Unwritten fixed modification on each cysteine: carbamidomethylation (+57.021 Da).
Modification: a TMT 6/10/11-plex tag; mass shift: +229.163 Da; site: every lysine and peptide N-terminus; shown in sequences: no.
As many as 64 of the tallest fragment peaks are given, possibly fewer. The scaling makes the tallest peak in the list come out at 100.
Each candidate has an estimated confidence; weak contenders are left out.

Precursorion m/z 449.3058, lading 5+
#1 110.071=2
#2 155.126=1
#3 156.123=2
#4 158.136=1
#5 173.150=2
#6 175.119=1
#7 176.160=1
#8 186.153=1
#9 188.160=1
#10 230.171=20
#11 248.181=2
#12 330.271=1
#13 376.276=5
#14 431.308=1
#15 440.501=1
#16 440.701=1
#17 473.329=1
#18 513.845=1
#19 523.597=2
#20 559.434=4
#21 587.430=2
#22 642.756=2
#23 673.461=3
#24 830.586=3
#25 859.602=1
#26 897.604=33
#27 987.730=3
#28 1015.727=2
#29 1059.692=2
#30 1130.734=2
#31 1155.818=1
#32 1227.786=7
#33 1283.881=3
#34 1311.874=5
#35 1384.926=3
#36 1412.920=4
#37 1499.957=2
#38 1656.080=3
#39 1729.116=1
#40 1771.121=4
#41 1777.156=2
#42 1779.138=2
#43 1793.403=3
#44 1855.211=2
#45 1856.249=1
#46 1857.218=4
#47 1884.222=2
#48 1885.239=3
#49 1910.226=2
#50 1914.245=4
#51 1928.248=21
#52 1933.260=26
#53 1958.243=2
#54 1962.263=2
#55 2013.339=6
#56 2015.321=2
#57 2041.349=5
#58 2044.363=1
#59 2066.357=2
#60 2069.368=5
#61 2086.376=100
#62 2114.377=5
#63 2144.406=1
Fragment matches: 230.17 -> cleaved tag | 1227.79 -> y8 | 1311.87 -> b7 | 376.28 -> y1 | 1412.92 -> b8 | 1283.88 -> a7 | 1384.93 -> a8 | 830.59 -> y3 | 987.73 -> a3 | 1059.69 -> y6 | 1015.73 -> b3 | 1130.73 -> y7
Assignment: AKKPAGATPKK
Certainty: 90%
Modifications: only the fixed ones
Monoisotopic mass: 2241.4911 Da
Mass error: +0.7 ppm
Bonds covered: 6 of 10
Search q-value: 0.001
Protein match: Histone H1.5 (H1-5, P16401)
Residues: 131-141
Measured neutral mass: 2241.493 Da
Order not fixed by the main ion series: A1-K3, G6-A7, P9-K10

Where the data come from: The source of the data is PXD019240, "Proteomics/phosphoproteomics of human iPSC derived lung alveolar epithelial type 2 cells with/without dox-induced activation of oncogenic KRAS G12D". Taxon: Homo sapiens. Enzyme: trypsin. The instrument was Q Exactive HF-X. The software merged each recognised isotope cluster into one peak at charge 1.